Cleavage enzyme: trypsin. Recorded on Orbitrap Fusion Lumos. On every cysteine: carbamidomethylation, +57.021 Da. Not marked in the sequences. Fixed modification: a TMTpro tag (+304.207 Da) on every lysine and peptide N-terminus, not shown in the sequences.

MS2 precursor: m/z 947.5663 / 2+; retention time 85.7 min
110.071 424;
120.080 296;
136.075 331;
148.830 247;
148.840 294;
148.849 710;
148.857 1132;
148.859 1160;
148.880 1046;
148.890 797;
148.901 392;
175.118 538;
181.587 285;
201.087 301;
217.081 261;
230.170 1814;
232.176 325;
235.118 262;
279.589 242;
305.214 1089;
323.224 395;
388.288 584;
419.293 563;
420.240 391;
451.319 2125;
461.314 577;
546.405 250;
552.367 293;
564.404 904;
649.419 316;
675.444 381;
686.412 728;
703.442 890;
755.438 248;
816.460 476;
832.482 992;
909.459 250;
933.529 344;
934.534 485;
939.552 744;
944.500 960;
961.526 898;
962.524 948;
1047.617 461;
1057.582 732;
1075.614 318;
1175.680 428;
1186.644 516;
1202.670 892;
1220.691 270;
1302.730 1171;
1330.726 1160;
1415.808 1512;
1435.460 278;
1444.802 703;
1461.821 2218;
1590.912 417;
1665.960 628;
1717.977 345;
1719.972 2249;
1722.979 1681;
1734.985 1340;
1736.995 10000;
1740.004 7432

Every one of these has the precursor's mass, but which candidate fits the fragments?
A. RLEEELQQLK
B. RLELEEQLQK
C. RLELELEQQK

(A)

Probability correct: 99%
Explained peaks:
intact tag: 305.214
y1: 451.319
b1: 461.314
a2: 546.405
y2: 564.404
a3: 675.444
b3-NH3: 686.412
b3: 703.442
b4: 832.482
a5: 933.529
b5-NH3: 944.500
b5: 961.526
b5 M+1: 962.524
b6-NH3: 1057.582
b7: 1202.670
y8-H2O: 1302.730
b8: 1330.726
y9-H2O: 1415.808